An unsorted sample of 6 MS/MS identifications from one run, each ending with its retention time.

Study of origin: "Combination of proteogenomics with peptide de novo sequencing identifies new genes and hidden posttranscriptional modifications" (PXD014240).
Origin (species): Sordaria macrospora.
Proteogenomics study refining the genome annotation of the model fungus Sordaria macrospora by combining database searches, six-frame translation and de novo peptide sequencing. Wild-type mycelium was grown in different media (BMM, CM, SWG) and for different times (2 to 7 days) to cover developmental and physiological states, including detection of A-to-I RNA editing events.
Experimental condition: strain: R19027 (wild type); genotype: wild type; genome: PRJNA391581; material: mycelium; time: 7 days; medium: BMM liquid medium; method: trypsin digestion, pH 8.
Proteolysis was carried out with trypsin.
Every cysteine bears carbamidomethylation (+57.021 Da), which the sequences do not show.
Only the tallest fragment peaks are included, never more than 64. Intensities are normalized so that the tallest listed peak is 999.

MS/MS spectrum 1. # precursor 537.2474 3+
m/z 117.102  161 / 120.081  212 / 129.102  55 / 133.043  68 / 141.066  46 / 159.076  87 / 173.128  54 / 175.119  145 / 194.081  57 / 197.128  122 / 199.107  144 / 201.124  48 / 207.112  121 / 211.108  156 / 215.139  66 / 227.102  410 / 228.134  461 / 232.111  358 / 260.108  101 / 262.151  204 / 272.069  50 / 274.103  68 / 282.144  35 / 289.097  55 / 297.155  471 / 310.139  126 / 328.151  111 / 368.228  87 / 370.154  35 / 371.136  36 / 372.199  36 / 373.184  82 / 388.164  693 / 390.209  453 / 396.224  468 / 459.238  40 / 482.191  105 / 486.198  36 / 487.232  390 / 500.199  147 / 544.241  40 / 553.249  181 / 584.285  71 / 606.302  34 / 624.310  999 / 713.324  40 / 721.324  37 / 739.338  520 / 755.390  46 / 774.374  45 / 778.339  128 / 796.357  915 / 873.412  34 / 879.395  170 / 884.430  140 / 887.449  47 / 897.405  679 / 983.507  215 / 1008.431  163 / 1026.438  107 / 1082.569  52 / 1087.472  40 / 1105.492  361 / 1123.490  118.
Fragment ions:
175.119	y1
262.151	y2
390.209	y3
624.310	y5
739.338	y6
796.357	y7
897.405	y8
1026.438	y9
1123.490	y10
228.134	b2
388.164	b3
487.232	b4
584.285	b5
713.324	b6
372.199	y3-18
373.184	y3-17
606.302	y5-18
721.324	y6-18
879.395	y8-18
1008.431	y9-18
1105.492	y10-18
553.249	y10-18(2+)
211.108	b2-17
370.154	b3-18
371.136	b3-17
459.238	a4
141.066	internal-TG-18
159.076	internal-TG
197.128	internal-VP
199.107	internal-PE-28
227.102	internal-PE
232.111	internal-CV-28
260.108	internal-CV
274.103	internal-TGD
289.097	internal-QC
310.139	internal-PET-18
328.151	internal-PET
486.198	internal-CVPE
500.199	internal-PETGD
120.081	imm F
133.043	imm C(cam)
Proposed peptide: VQCVPETGDSFQSR, probability 99%
Likely also present: ELANTVVESETYKK (3+), giving y6 755.390, y7 884.430, y8 983.507, y9 1082.569
Elution time: 29.5 minutes

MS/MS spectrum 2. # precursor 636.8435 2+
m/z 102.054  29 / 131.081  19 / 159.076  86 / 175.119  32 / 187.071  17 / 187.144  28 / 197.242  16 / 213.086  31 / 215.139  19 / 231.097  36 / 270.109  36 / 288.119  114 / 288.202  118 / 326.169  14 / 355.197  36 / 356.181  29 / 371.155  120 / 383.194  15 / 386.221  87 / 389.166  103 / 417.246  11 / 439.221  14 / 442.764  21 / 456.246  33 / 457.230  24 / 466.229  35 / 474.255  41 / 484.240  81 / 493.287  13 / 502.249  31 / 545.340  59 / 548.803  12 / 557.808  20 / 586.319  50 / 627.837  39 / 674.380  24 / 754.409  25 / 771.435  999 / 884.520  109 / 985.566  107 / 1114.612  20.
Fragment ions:
175.119	y1
288.202	y2
417.246	y3
545.340	y4
674.380	y5
771.435	y6
386.221	y6(2+)
884.520	y7
442.764	y7(2+)
985.566	y8
493.287	y8(2+)
1114.612	y9
557.808	y9(2+)
586.319	y10(2+)
159.076	b2
288.119	b3
389.166	b4
502.249	b5
754.409	y6-17
548.803	y9-18(2+)
270.109	b3-18
371.155	b4-18
484.240	b5-18
131.081	a2
474.255	a5
627.837	p-18(2+)
187.071	internal-GE
187.144	internal-TL-28
213.086	internal-ET-18
215.139	internal-TL
231.097	internal-ET
355.197	internal-PEK
102.054	imm E
Proposed peptide: TGETLPEKELR, probability 99%
Elution time: 17.4 minutes

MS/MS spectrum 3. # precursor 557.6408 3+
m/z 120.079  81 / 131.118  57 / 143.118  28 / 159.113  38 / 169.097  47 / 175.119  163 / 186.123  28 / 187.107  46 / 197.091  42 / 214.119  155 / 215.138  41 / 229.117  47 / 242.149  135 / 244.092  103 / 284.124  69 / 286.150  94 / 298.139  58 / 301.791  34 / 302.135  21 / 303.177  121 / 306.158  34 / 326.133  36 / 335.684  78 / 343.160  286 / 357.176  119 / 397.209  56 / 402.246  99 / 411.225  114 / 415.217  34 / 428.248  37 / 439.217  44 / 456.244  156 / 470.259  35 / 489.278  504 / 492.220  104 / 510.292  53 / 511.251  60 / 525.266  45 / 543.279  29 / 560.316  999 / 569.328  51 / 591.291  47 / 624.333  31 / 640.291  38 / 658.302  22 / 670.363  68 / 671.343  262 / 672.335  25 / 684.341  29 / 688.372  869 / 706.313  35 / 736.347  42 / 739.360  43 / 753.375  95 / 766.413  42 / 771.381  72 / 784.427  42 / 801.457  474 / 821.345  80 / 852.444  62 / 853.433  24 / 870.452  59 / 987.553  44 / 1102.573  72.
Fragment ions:
175.119	y1
303.177	y2
402.246	y3
489.278	y4
560.316	y5
688.372	y6
801.457	y7
987.553	y9
1102.573	y10
214.119	b2
343.160	b3
456.244	b4
569.328	b5
771.381	b7
870.452	b8
286.150	y2-17
670.363	y6-18
671.343	y6-17
335.684	y6-18(2+)
784.427	y7-17
197.091	b2-17
326.133	b3-17
439.217	b4-17
753.375	b7-18
852.444	b8-18
853.433	b8-17
186.123	a2
428.248	a4
159.113	internal-SV-28
169.097	internal-SV-18
187.107	internal-SV
229.117	internal-ID
242.149	internal-LQ
244.092	internal-NE
284.124	internal-DSV-18
302.135	internal-DSV
357.176	internal-NEI
415.217	internal-IDSV
470.259	internal-NEII
Proposed peptide: VNEIIDSVLQASVQR, probability 99%
Elution time: 74.1 minutes

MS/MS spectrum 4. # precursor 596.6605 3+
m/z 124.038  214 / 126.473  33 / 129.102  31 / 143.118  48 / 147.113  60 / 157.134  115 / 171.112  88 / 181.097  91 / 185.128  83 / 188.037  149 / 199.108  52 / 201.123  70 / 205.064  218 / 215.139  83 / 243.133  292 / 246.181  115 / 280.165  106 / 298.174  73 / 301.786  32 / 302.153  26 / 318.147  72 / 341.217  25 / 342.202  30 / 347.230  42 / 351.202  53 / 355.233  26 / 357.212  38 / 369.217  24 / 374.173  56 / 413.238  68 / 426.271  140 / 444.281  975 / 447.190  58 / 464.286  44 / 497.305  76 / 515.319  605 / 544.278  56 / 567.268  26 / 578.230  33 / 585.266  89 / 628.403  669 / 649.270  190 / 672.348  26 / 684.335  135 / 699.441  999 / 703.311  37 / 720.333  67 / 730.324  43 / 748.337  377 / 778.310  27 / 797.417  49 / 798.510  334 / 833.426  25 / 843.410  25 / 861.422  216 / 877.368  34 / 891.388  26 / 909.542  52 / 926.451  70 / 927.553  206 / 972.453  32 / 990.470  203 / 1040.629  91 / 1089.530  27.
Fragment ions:
147.113	y1
246.181	y2
347.230	y3
444.281	y4
515.319	y5
628.403	y6
699.441	y7
798.510	y8
927.553	y9
1040.629	y10
205.064	b2
318.147	b3
447.190	b4
578.230	b5
649.270	b6
748.337	b7
861.422	b8
990.470	b9
1089.530	b10
129.102	y1-18
426.271	y4-18
497.305	y5-18
341.217	y7-18(2+)
909.542	y9-18
585.266	b6-64
684.335	b7-64
730.324	b7-18
843.410	b8-18
972.453	b9-18
833.426	a8
143.118	internal-AV-28
157.134	internal-AL-28
171.112	internal-AV
181.097	internal-PT-18
185.128	internal-AL
199.108	internal-PT
201.123	internal-TV
215.139	internal-LE-28
243.133	internal-LE
280.165	internal-PTV-18
298.174	internal-PTV
302.153	internal-MAV
342.202	internal-VLE
355.233	internal-VALA
369.217	internal-APTV
374.173	internal-LEM
413.238	internal-AVLE
Proposed peptide: GM(ox)LEMAVLEVALAPTVK, probability 99%
Elution time: 93.9 minutes

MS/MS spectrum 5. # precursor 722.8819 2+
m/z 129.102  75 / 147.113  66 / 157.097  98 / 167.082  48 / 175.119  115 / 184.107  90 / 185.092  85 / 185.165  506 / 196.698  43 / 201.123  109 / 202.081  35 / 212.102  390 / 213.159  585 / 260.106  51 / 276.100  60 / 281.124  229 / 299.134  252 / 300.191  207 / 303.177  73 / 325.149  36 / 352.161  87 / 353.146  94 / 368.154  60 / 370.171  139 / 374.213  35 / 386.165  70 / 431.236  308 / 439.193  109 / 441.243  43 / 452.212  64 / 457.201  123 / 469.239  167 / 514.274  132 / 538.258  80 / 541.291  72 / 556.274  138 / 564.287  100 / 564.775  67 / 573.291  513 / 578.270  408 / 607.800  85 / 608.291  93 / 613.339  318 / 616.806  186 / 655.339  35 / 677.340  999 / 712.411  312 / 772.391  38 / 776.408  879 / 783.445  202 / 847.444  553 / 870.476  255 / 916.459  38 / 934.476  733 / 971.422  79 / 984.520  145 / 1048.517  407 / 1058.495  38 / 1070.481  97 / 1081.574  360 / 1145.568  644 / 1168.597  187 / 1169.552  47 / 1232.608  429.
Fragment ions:
175.119	y1
303.177	y2
374.213	y3
431.236	y4
578.270	y5
677.340	y6
776.408	y7
847.444	y8
934.476	y9
1048.517	y10
1145.568	y11
573.291	y11(2+)
1232.608	y12
616.806	y12(2+)
213.159	b2
300.191	b3
514.274	y5-64
613.339	y6-64
712.411	y7-64
783.445	y8-64
870.476	y9-64
916.459	y9-18
984.520	y10-64
1081.574	y11-64
541.291	y11-64(2+)
564.287	y11-18(2+)
564.775	y11-17(2+)
1168.597	y12-64
607.800	y12-18(2+)
608.291	y12-17(2+)
185.165	a2
157.097	internal-SP-28
167.082	internal-SP-18
184.107	internal-PN-28
185.092	internal-SP
201.123	internal-LS
202.081	internal-NS
212.102	internal-PN
276.100	internal-M(ox)GA
281.124	internal-SPN-18
299.134	internal-SPN
370.171	internal-PNSA
386.165	internal-SPNS
469.239	internal-PNSAV
Proposed peptide: VLSPNSAVVM(ox)GAQR, probability 99%
Elution time: 31.4 minutes

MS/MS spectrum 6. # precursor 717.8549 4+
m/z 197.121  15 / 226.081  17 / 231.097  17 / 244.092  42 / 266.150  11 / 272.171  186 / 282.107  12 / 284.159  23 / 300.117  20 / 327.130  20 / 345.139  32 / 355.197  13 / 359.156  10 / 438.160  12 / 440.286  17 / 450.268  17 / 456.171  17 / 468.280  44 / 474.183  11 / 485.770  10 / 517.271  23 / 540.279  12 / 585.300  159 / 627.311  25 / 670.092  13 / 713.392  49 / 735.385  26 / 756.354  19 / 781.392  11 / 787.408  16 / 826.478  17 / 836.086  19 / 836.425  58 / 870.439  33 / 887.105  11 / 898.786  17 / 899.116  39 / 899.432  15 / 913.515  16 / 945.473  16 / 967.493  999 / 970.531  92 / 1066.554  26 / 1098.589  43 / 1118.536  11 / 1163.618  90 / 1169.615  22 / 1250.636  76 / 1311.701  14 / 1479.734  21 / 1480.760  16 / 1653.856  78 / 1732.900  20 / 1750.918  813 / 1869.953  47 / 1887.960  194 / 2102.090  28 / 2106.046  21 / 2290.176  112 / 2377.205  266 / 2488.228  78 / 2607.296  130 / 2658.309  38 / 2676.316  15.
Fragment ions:
272.171	y2
585.300	y5
713.392	y6
826.478	y7
913.515	y8
970.531	y9
485.770	y9(2+)
1098.589	y10
1169.615	y11
1311.701	y13
735.385	y15(2+)
1653.856	y17
1750.918	y18
1887.960	y19
2102.090	y21
2290.176	y23
2377.205	y24
836.086	y25(3+)
2607.296	y26
898.786	y27(3+)
1732.900	y18-18
1869.953	y19-18
2488.228	y25-18
244.092	b3-18
345.139	b4-18
474.183	b5-18
231.097	internal-TE
899.116	y27(3+) iso1
Proposed peptide: SSSTESSTTIHPPSSAAAAQGSLKPSEPR, probability 99%
Likely also present: LASPVPPQQPSGTR (2+), giving b5 468.280, y5 517.271, y8 870.439, y9 967.493, y11 1163.618
Elution time: 28.7 minutes